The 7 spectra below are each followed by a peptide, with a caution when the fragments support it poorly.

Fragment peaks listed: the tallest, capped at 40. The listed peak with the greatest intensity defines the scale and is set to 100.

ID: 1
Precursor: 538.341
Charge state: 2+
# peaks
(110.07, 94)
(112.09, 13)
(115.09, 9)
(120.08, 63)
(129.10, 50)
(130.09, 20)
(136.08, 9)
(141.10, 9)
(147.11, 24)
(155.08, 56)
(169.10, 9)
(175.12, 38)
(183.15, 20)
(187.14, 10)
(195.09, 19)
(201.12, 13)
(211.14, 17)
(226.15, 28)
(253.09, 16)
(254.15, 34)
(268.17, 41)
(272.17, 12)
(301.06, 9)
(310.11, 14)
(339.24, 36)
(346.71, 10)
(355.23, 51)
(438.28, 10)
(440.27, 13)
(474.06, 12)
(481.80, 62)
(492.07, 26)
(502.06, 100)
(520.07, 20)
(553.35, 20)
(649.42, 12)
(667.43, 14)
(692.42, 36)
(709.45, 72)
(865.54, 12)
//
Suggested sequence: LPGVPALRPR 0.99
Fragment matches: y1 175.12, y2 272.17, y6 709.45, y6 2+ 355.23, y8 865.54, y9 2+ 481.80, b2 211.14, b3 268.17, y6-NH3 692.42, y6-NH3 2+ 346.71, a2 183.15, int(PGV) 254.15, int(PALR) 438.28, R-NH3 immonium 112.09

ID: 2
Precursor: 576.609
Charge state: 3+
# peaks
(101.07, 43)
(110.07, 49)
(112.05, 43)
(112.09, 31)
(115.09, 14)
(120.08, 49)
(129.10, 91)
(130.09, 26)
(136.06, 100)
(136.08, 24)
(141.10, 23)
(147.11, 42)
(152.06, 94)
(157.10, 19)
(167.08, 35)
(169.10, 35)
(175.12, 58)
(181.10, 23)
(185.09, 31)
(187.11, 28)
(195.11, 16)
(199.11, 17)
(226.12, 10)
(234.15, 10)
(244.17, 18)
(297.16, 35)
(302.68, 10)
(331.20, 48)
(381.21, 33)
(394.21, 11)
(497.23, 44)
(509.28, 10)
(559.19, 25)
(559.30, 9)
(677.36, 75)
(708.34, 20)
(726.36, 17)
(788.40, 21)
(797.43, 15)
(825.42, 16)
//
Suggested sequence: SPSRQS[+79.9663]TVQPAQSFK 0.40; else SPSRQST[+79.9663]VQPAQSFK 0.25; else S[+79.9663]PSRQSTVQPAQSFK 0.15; else SPS[+79.9663]RQSTVQPAQSFK 0.15
Fragment matches (best match): y1 147.11, y3 381.21, y4 509.28, y6 677.36, b2 185.09, y1-H2O 129.10, y1-NH3 130.09, y7-NH3 788.40, y7-H2O 2+ 394.21, b2-H2O 167.08, b7-H3PO4 726.36, b8-H3PO4 825.42, a2 157.10, int(QPA) 297.16, Q immonium 101.07, R-NH3 immonium 112.09, F immonium 120.08

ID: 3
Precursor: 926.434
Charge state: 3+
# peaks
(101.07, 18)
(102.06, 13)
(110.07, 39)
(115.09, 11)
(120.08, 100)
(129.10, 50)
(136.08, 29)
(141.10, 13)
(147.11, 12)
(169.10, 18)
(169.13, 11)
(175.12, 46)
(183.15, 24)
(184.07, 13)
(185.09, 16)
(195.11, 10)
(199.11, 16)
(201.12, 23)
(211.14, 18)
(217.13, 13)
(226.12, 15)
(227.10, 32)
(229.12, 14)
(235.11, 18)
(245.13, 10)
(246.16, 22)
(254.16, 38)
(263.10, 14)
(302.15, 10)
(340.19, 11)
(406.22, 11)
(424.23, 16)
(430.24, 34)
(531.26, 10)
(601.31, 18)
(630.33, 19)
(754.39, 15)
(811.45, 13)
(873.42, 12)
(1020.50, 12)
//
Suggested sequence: SPFAQVPGTSSPFGVSIFSSWT[+79.9663]PTGR 0.35; else SPFAQVPGTSSPFGVSIFS[+79.9663]SWTPTGR 0.30; else SPFAQVPGTSSPFGVSIFSS[+79.9663]WTPTGR 0.25
Fragment matches (best match): y1 175.12, y4 430.24, b2 185.09, b5 531.26, b6 630.33, y8-H3PO4 873.42, y9-H3PO4 1020.50, int(PFG) 302.15, Q immonium 101.07, F immonium 120.08

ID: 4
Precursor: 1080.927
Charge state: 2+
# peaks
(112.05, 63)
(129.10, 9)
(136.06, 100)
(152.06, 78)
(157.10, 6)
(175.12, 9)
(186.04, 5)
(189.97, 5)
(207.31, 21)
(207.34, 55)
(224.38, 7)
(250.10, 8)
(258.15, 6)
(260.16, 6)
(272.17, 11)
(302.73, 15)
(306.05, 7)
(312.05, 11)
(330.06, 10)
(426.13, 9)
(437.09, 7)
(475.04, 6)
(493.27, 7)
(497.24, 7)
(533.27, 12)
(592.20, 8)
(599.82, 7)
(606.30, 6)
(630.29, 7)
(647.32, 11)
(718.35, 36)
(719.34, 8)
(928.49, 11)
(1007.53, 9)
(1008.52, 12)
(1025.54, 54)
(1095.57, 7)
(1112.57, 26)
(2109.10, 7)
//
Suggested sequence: DGSDS[+79.9663]PSGS[+79.9663]VSPPIANGTNNK 0.40; else DGSDS[+79.9663]PS[+79.9663]GSVSPPIANGTNNK 0.20; else DGS[+79.9663]DS[+79.9663]PSGSVSPPIANGTNNK 0.10; else DGS[+79.9663]DSPSGS[+79.9663]VSPPIANGTNNK 0.05
Fragment matches (best match): y5 533.27, y6 647.32, y7 718.35, y9 928.49, y10 1025.54, y11 1112.57, y1-H2O 129.10, y6-NH3 630.29, y10-H2O 1007.53, y10-NH3 1008.52

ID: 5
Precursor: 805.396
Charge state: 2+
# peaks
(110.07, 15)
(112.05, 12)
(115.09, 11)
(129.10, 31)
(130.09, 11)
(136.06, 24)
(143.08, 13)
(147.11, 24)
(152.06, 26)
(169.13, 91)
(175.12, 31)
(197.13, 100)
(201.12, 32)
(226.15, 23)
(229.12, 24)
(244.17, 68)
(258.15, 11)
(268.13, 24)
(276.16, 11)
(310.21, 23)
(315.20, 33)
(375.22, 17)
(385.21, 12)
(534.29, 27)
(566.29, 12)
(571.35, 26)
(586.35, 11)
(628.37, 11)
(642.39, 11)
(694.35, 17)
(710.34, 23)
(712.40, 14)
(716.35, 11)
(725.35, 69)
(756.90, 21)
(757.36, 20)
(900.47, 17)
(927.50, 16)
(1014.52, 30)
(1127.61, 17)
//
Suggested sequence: STPVISSQGS[+79.9663]GTIAPK 0.75; else STPVISS[+79.9663]QGSGTIAPK 0.15
Fragment matches (best match): y1 147.11, y2 244.17, y3 315.20, y6 586.35, b4 385.21, y1-H2O 129.10, y1-NH3 130.09, y2-H2O 226.15, y8-H3PO4 712.40, y10-H3PO4 927.50, y11-H3PO4 1014.52, y12-H3PO4 1127.61, b3-H2O 268.13, a3 258.15, int(PVI) 310.21

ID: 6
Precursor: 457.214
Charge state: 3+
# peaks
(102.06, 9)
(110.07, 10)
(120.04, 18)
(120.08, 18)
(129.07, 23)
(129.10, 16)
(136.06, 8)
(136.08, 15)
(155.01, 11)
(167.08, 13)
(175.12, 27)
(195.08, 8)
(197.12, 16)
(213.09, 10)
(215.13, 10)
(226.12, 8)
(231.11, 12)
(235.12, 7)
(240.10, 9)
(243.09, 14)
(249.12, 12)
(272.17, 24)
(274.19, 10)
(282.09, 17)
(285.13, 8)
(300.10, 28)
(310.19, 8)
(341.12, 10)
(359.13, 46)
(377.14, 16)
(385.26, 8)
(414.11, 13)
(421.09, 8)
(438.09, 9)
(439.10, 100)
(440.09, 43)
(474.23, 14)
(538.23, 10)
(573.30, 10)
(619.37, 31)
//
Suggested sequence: EQTS[+79.9663]PQPHIPR 0.80; else EQT[+79.9663]SPQPHIPR 0.10
Fragment matches (best match): y1 175.12, y2 272.17, y3 385.26, y5 619.37, y5 2+ 310.19, b2-H2O 240.10, a1 102.06, H immonium 110.07

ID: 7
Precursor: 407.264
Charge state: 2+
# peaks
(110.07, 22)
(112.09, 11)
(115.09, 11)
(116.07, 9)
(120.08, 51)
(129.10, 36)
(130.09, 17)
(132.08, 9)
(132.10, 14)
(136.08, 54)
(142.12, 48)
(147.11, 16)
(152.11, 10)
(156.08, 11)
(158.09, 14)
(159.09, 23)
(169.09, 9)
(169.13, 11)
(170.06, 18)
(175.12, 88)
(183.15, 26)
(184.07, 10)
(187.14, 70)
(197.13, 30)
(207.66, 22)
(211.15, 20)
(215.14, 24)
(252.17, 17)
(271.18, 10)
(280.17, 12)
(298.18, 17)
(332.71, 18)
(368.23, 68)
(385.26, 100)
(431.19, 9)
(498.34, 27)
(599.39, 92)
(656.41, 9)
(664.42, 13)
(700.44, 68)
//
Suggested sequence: ITTIPLR 0.99
Fragment matches: y1 175.12, y3 385.26, y4 498.34, y5 599.39, y6 700.44, b2 215.14, y1-NH3 158.09, y2-NH3 271.18, y3-NH3 368.23, b2-H2O 197.13, b3-H2O 298.18, a2 187.14, int(IP-CO) 183.15, int(IP) 211.15, R-NH3 immonium 112.09

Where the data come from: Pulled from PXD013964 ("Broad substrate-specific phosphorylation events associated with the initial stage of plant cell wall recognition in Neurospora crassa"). Organism of origin: Neurospora crassa. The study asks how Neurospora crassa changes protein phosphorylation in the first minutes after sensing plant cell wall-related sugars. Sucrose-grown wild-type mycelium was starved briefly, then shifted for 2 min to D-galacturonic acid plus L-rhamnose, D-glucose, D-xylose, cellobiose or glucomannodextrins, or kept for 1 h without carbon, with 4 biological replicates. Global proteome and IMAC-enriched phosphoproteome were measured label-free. The digestion used trypsin. MS/MS acquired on Q Exactive.